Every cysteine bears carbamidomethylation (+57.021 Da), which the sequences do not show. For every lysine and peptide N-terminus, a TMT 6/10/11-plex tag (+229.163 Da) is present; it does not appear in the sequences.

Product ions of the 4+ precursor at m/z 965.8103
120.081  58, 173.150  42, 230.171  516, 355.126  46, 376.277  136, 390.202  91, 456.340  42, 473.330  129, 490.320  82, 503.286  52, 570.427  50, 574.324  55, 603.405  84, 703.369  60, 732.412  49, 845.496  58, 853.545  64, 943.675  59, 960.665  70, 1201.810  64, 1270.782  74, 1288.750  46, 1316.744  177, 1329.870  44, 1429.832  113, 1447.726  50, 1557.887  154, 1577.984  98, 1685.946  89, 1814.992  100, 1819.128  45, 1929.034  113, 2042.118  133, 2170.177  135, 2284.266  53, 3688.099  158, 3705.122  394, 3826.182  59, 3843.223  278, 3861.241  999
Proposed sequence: CLAEQQKLQQENLQIFTQLQKLNK
Conf.: 99%
PTMs: only the fixed ones; Mass error: -1.1 ppm; Matched intensity: 49%; Bonds covered: 19 of 23; Species: Homo sapiens; Measured neutral mass: 3859.212 Da
Peak labels: 120.081 (Imm-F) | 230.171 (cleaved tag) | 376.277 (y1) | 390.202 (b1) | 490.320 (y2) | 503.286 (b2) | 574.324 (b3) | 603.405 (y3) | 703.369 (b4) | 960.665 (y4) | 1201.810 (y6) | 1288.750 (a7) | 1316.744 (b7) | 1329.870 (y7) | 1429.832 (b8) | 1557.887 (b9) | 1577.984 (y9) | 1685.946 (b10) | 1814.992 (b11) | 1819.128 (y11) | 1929.034 (b12) | 2042.118 (b13) | 2170.177 (b14)

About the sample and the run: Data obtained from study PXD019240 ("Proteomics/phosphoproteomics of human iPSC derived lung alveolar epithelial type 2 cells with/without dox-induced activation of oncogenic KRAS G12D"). The sample comes from Homo sapiens. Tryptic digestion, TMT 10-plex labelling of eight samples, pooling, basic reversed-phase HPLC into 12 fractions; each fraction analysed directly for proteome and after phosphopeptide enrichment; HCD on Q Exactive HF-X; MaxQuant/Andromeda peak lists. The sample: strain: iPSC line with NKX2-1 GFP and SFTPC tdTomato reporters; material: iPSC-derived alveolar epithelial type 2 cells; genotype: doxycycline-inducible KRAS G12D in AAVS1; extract: whole proteome; tmt mix: doxycycline vs vehicle. The protease used was trypsin. Recorded on Q Exactive HF-X. Fragment m/z values are singly charged equivalents where a charge could be assigned, and as recorded otherwise.